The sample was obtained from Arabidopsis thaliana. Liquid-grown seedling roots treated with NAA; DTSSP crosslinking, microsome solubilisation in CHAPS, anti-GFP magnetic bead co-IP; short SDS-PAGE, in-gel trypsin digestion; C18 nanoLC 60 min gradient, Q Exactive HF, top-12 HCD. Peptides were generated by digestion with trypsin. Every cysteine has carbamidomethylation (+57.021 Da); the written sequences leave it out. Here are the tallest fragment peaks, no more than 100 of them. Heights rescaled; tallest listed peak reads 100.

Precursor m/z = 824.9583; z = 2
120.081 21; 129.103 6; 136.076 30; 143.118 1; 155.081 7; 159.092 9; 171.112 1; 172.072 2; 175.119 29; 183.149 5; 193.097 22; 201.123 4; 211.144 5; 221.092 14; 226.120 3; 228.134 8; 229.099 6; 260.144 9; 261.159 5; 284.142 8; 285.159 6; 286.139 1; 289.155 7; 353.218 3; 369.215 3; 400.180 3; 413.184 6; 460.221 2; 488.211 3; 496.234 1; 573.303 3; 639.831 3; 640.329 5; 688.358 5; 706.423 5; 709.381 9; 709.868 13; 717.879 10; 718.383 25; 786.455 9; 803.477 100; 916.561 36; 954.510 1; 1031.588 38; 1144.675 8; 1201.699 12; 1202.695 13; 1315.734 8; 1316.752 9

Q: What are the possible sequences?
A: GYLNGIDIPGTLLFR - almost certain, 99%

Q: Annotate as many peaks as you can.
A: 175.119 (y1) | 706.423 (y6) | 803.477 (y7) | 916.561 (y8) | 1031.588 (y9) | 1144.675 (y10) | 1201.699 (y11) | 1315.734 (y12) | 221.092 (b2) | 786.455 (y7-NH3) | 488.211 (b5-NH3) | 193.097 (a2) | 143.118 (internal GI-CO) | 155.081 (internal PG) | 171.112 (internal GI) | 172.072 (internal NG) | 183.149 (internal IP-CO) | 211.144 (internal IP) | 228.134 (internal LN) | 261.159 (internal LF) | 286.139 (internal GID) | 369.215 (internal IPGT) | 400.180 (internal NGID) | 120.081 (immonium F) | 136.076 (immonium Y) | 1202.695 (y11+i)